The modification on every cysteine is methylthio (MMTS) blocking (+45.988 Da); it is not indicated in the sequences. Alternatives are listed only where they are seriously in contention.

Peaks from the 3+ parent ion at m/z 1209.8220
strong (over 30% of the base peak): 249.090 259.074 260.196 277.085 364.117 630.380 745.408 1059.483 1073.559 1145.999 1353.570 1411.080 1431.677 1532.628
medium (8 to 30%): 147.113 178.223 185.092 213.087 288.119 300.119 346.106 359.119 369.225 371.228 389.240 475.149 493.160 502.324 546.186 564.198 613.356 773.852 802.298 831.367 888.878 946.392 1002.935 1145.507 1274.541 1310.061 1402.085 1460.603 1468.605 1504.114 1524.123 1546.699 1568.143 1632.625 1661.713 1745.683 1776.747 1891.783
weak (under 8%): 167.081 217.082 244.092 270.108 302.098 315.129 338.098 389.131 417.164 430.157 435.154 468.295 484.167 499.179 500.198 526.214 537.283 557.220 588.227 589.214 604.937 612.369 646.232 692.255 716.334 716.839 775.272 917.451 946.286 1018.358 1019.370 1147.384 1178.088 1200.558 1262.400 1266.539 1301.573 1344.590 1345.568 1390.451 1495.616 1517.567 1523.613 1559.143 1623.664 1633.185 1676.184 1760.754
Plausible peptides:
1. M[Oxidation]ESEAGADDSAEEGDLLDDDDNEDRGDDQLELK [almost certain, 99%]
Chemical formula: C141H219N39O71S
Theoretical neutral mass: 3626.4446 Da
Precursor mass error: -0.1 ppm
Intensity explained: 84%
Bond coverage: 26 of 32
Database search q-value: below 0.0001
Residues the ladder does not order: M1-E2, G14-D15, N22-D24, G26-D27
Interpreted peaks: {"147.113": "y1", "213.087": "b2-CH4SO", "217.082": "int ES", "244.092": "int NE", "249.090": "a2", "259.074": "b2-H2O", "260.196": "y2", "270.108": "int SEA-H2O", "277.085": "b2", "288.119": "int SEA", "300.119": "b3-CH4SO", "302.098": "int ADD", "315.129": "int AGAD", "346.106": "b3-H2O", "359.119": "int DNE", "364.117": "b3", "371.228": "y3-H2O", "389.131": "int ADDS", "389.240": "y3", "417.164": "int ESEA", "475.149": "b4-H2O", "493.160": "b4", "500.198": "b5-CH4SO", "502.324": "y4", "537.283": "y9++", "546.186": "b5-H2O", "557.220": "b6-CH4SO", "564.198": "b5", "612.369": "y5-H2O", "613.356": "y5-NH3", "630.380": "y5", "692.255": "b7", "716.334": "y12++", "716.839": "y12++ isotope", "745.408": "y6", "773.852": "y13++", "831.367": "y14++", "888.878": "y15++", "917.451": "y8", "946.392": "y16++", "1002.935": "y17++", "1059.483": "y18++", "1073.559": "y9", "1145.507": "y20++", "1145.999": "y20++ isotope", "1274.541": "y22++", "1310.061": "y23++", "1353.570": "y24++", "1402.085": "y25-H2O++", "1411.080": "y25++", "1431.677": "y12", "1468.605": "y26++", "1495.616": "y27-NH3++", "1504.114": "y27++", "1523.613": "y28-H2O++", "1524.123": "y28-NH3++", "1532.628": "y28++", "1546.699": "y13", "1559.143": "y29-H2O++", "1568.143": "y29++", "1623.664": "y30-H2O++", "1661.713": "y14", "1676.184": "y31++", "1776.747": "y15", "1891.783": "y16"}

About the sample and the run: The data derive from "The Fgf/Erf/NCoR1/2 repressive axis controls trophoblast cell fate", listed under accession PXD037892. Source species: Mus musculus. Recorded for this sample: strain: TSGFP trophoblast stem cell line; material: trophoblast stem cells; genotype: Tbl1x-3xFlag overexpression; treatment: PD0325901; dose: 3 µM; extract: anti-FLAG co-immunoprecipitation of nuclear extract, on-bead digest; method: Orbitrap Fusion Lumos. Cleavage enzyme: trypsin. Fragmentation used: HCD.